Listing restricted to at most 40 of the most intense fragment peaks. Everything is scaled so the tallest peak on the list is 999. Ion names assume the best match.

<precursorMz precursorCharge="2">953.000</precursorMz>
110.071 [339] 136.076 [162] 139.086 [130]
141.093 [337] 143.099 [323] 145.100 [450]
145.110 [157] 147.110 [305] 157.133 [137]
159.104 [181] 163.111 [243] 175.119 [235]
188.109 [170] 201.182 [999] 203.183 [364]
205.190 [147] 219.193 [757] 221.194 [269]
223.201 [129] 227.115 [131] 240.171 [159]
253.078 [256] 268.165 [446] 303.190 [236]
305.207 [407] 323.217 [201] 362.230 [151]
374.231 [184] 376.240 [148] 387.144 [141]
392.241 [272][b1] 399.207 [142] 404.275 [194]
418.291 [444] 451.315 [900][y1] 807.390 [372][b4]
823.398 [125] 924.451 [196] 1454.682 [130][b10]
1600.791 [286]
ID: (+304.21)-SWNDFTGNLDK(+304.21)
Estimated confidence: uncertain
Could also be: -
Observed mass: 1903.985 Da

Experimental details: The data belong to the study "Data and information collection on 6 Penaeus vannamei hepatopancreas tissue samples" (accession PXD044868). The material is from Penaeus vannamei. Sample conditions: material: hepatopancreas; treatment: white spot syndrome virus infection; time: 12 h post infection. Digestion of the proteins employed trypsin. The spectra were recorded on Q Exactive HF.